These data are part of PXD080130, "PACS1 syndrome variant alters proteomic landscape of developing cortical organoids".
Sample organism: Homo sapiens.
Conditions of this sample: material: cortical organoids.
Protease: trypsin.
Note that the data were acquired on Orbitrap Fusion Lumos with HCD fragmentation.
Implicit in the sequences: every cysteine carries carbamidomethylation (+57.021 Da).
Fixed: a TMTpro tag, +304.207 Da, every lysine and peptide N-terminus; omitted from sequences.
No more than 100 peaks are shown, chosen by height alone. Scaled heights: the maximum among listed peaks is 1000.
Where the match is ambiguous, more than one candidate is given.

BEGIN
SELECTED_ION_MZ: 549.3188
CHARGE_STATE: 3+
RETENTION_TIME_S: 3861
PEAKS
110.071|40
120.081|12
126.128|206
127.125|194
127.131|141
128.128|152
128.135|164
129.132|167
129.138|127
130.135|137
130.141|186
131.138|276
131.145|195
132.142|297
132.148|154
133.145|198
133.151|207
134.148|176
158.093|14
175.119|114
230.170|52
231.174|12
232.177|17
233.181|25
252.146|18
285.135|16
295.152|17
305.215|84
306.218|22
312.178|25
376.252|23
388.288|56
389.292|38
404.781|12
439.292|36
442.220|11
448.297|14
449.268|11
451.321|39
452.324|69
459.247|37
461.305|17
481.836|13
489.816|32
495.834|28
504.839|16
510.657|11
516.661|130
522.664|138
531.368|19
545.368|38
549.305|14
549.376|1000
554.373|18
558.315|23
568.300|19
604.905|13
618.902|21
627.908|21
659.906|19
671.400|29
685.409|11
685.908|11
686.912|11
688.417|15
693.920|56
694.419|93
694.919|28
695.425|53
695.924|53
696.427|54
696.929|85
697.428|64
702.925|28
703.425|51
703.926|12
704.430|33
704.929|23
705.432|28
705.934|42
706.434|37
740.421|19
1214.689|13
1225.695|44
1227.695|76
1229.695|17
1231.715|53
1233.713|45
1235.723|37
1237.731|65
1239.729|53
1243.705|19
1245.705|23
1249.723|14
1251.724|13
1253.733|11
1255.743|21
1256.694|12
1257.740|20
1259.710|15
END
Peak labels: {"132.14": "reporter", "131.14": "reporter", "133.15": "reporter", "126.13": "reporter", "133.15": "reporter", "131.15": "reporter", "127.13": "reporter", "130.14": "reporter", "134.15": "reporter", "129.13": "reporter", "128.14": "reporter", "132.15": "reporter", "128.13": "reporter", "127.13": "reporter", "130.14": "reporter", "516.66": "prec-H3PO4+++", "129.14": "reporter", "175.12": "y1", "305.22": "whole tag", "110.07": "H immonium", "545.37": "b5-H3PO4++", "459.25": "y3", "439.29": "b3-H3PO4++", "671.40": "y5", "495.83": "b4-H3PO4++", "312.18": "y2", "558.32": "y4", "376.25": "b1", "306.22": "whole tag 13C", "618.90": "b6-H3PO4++", "740.42": "y6-H3PO4", "295.15": "y2-NH3", "158.09": "y1-NH3", "120.08": "F immonium", "404.78": "b2++", "442.22": "y3-NH3"}
Candidates, best first:
#1 AKS(+79.97)IVFHR (firm)
PTMs: phosphorylation on S3
Chemical formula: C60[13C]14H123N16[15N]4O19P
Theoretical neutral mass: 1644.9362 Da
Precursor mass error: -1.0 ppm
Matched intensity: 55%
Precursor neutral mass: 1644.935 Da
Order taken from the database: none